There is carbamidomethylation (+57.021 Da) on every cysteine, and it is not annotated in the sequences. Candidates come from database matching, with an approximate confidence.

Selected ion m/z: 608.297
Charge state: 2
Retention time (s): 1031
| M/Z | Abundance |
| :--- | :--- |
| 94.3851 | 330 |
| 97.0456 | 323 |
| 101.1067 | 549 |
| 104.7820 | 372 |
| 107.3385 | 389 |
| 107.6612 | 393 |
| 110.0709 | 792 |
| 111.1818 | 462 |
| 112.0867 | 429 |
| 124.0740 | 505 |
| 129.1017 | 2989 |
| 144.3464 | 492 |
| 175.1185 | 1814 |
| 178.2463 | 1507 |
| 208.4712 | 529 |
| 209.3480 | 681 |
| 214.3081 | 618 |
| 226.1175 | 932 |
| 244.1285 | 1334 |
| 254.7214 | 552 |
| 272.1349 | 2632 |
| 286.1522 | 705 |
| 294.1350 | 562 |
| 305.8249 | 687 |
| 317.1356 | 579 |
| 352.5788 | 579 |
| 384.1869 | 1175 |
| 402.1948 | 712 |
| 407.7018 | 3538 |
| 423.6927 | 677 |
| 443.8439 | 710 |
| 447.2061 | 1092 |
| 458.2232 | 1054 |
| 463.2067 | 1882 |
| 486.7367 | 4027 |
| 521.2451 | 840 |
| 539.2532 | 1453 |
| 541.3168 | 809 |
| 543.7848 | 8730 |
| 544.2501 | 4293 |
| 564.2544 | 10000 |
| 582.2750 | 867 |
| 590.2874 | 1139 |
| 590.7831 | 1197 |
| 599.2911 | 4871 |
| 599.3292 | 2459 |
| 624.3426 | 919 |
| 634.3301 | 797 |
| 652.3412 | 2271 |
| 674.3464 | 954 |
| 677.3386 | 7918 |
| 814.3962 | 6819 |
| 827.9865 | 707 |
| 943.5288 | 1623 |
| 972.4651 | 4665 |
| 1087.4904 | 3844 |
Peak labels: a1+ 101.1067, immonium H 110.0709, immonium R-NH3 112.0867, y1+ 175.1185, b2-H2O+ 226.1175, b2+ 244.1285, y2-NH3+ 286.1522, b4-H2O+ 384.1869, b4+ 402.1948, y6++ 407.7018, y7++ 458.2232, y3+ 463.2067, y8++ 486.7367, b9++ 521.2451, b5+ 539.2532, y9++ 544.2501, y4+ 564.2544, parent-H2O++ 599.2911, a6+ 624.3426, b6-H2O+ 634.3301, b6+ 652.3412, y5+ 677.3386, y6+ 814.3962, y8+ 972.4651, y9+ 1087.4904
Interpretation: KDGTHITCQR
Estimated probability: 99%
Modifications: only the fixed ones | Chemical formula: C48H82N18O17S | Cleavages seen: 8 of 9 | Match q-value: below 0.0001 | Order not shown by the fragments: C8-Q9

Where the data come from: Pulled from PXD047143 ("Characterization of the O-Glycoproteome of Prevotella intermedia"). Species sampled: Prevotella intermedia ATCC 25611 = DSM 20706. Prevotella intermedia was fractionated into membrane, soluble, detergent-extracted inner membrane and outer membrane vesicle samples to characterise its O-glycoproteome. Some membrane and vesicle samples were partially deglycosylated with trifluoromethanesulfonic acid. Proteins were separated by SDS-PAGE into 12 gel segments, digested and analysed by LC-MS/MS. Recorded for this sample: strain: ATCC 25611. The protein sample was treated with trypsin for digestion. Instrument for these spectra: Orbitrap Fusion Lumos.